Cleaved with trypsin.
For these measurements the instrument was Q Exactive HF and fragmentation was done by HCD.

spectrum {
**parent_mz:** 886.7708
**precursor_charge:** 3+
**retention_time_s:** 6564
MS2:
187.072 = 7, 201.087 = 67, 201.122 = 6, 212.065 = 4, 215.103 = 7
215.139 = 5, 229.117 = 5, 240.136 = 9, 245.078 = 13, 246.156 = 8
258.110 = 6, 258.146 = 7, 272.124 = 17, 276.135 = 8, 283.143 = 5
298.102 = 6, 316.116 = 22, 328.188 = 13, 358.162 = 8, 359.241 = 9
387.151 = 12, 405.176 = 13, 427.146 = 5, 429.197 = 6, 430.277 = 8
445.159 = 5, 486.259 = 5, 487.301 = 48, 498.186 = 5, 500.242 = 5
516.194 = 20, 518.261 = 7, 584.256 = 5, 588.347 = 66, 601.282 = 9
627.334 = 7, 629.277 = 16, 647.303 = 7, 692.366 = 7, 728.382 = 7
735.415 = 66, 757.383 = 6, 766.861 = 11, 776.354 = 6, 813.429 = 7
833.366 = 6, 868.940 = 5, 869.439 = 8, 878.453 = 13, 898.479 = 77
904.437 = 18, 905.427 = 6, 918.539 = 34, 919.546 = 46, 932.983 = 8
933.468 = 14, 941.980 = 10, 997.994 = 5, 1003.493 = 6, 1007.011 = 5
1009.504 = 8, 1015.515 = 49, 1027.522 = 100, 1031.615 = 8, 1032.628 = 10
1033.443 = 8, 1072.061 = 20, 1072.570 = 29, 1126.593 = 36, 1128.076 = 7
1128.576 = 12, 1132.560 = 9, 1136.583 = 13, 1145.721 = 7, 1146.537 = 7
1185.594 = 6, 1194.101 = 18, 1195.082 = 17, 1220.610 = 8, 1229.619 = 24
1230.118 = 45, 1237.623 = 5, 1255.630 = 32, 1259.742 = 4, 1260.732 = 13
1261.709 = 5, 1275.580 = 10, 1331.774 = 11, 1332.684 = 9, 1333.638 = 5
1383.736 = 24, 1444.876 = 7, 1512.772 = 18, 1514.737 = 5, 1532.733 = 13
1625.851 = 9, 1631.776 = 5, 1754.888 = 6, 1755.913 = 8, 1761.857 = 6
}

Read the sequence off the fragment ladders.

The 3+ precursor ion, m/z 886.7708, has neutral mass 2657.291 Da.

The y series goes from the C-terminus, and its starting value is water plus a proton (19.018):
y2 246.156: +227.138 = a mass that would fit A + R, or L/I + N, or Q + V
y3 359.241: +113.085 = L/I
y4 430.277: +71.036 = A
y5 487.301: +57.024 = G
y6 588.347: +101.046 = T
y7 735.415: +147.068 = F
y8 898.479: +163.064 = Y
y9 1027.522: +129.043 = E
y10 1126.593: +99.071 = V
y11 1255.630: +129.037 = E
y12 1383.736: +128.106 = K
y13 1512.772: +129.036 = E
y14 1625.851: +113.079 = L/I
y15 1754.888: +129.037 = E
Final y -> MH+: 903.41 = an open gap

The b-ion series, read from the N-terminus, with a start of 1.007 (one proton):
b2 201.087: +200.080 = a mass that would fit A + E
b3 272.124: +71.037 = A
b4 387.151: +115.027 = D
b5 516.194: +129.043 = E
b6 629.277: +113.083 = L/I
b7 776.354: +147.077 = F
b9 1033.443: +257.089 = a mass that would fit C(+57.02) + P, or E + Q
b10 1146.537: +113.094 = L/I
b11 1275.580: +129.043 = E
b13 1532.733: +257.153 = a mass that would fit E + K, or R + T

The complement of y 1754.888 lies 128.06 from b 776.354: Q

That gives [200.080]ADELFQELEKEVEYFTGAL[227.138]; these steps do not settle the rest. L is written for L/I.

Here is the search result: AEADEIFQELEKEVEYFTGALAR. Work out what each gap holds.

200.080: AE, 200.080 by calculation
227.138: AR, 227.138 by calculation
Peptide mass: 2657.286 Da (calculated).

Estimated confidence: secure, 99%
Explained peaks: internal AD (187.072) | b2+ (201.087) | internal EV-CO (201.122) | internal EV (229.117) | internal EK-H2O (240.136) | internal DE (245.078) | y2+ (246.156) | internal QE (258.110) | internal EK (258.146) | b3+ (272.124) | internal FQ (276.135) | internal EAD-H2O (298.102) | internal EAD (316.116) | internal DEI (358.162) | y3+ (359.241) | b4+ (387.151) | internal FQE (405.176) | internal ADEI (429.197) | y4+ (430.277) | internal EADE (445.159) | internal EKEV (486.259) | y5+ (487.301) | b5-H2O+ (498.186) | b5+ (516.194) | internal EIFQ (518.261) | y6+ (588.347) | a6+ (601.282) | b6+ (629.277) | y12++ (692.366) | y7+ (735.415) | b13++ (766.861) | b7+ (776.354) | y14++ (813.429) | y15-H2O++ (868.940) | y15-NH3++ (869.439) | y8+ (898.479) | y16-H2O++ (932.983) | y16-NH3++ (933.468) | y16++ (941.980) | y17-NH3++ (1007.011) | y9-H2O+ (1009.504) | y17++ (1015.515) | y9+ (1027.522) | b9+ (1033.443) | y18++ (1072.061) | y18++ 13C (1072.570) | y10+ (1126.593) | y19-NH3++ (1128.076) | y19-NH3++ 13C (1128.576) | y19++ (1136.583) | b10+ (1146.537) | y20-NH3++ (1185.594) | y20++ (1194.101) | y21-H2O++ (1220.610) | y21++ (1229.619) | y21++ 13C (1230.118) | y11-H2O+ (1237.623) | y11+ (1255.630) | b11+ (1275.580) | y12+ (1383.736) | y13+ (1512.772) | b13+ (1532.733) | y14+ (1625.851) | b14+ (1631.776) | y15+ (1754.888)